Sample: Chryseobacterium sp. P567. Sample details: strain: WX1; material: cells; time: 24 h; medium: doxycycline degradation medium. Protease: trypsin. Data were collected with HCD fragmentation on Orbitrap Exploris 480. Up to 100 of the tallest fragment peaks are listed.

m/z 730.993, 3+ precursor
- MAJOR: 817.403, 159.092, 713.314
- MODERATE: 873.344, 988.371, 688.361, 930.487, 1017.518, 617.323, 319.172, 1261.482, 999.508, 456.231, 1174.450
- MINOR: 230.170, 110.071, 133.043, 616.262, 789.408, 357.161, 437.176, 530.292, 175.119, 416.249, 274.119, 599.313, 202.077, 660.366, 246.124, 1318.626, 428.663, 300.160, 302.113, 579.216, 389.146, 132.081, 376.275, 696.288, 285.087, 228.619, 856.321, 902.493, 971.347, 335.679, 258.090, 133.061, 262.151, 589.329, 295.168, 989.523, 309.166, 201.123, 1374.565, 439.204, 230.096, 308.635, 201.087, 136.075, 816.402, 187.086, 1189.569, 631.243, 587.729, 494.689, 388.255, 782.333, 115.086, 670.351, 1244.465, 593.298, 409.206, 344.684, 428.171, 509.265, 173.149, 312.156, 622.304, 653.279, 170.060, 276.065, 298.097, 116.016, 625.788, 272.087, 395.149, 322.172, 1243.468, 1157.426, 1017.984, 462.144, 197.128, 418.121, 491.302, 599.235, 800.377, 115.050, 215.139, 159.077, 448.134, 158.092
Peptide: [TMT6plex]-WNSAELSWDC[Carbamidomethyl]PC[Carbamidomethyl]HGSR
Chance of being right: 99%
PTMs: a TMT 6/10/11-plex tag on the N-terminus, carbamidomethylation on C10 and carbamidomethylation on C12 | Calculated mass: 2189.9574 Da | Explained intensity: 89% | Bond coverage: 15 of 15 | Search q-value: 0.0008 | Residues the ladder does not order: none
Peak annotations:
175.119,y1
262.151,y2
319.172,y3
456.231,y4
228.619,y4^2
616.262,y5
308.635,y5^2
713.314,y6
357.161,y6^2
873.344,y7
437.176,y7^2
988.371,y8
494.689,y8^2
1174.450,y9
587.729,y9^2
1261.482,y10
631.243,y10^2
1374.565,y11
416.249,b1
530.292,b2
617.323,b3
688.361,b4
817.403,b5
930.487,b6
1017.518,b7
1318.626,b9
158.092,y1-17
439.204,y4-17
599.235,y5-17
696.288,y6-17
856.321,y7-17
428.171,y7-18^2
428.663,y7-17^2
971.347,y8-17
1157.426,y9-17
579.216,y9-17^2
1243.468,y10-18
1244.465,y10-17
599.313,b3-18
670.351,b4-18
800.377,b5-17
999.508,b7-18
388.255,a1
589.329,a3
660.366,a4
789.408,a5
902.493,a6
989.523,a7
159.077,int SA
201.087,int AE
201.123,int LS
230.096,int C[Carbamidomethyl]P-28
246.124,int SW-28
258.090,int C[Carbamidomethyl]P
274.119,int SW
276.065,int DC[Carbamidomethyl]
298.097,int C[Carbamidomethyl]H
302.113,int WD
389.146,int SWD
395.149,int PC[Carbamidomethyl]H
418.121,int C[Carbamidomethyl]PC[Carbamidomethyl]
462.144,int WDC[Carbamidomethyl]
110.071,H immonium
133.043,C(cam) immonium
159.092,W immonium
230.170,whole tag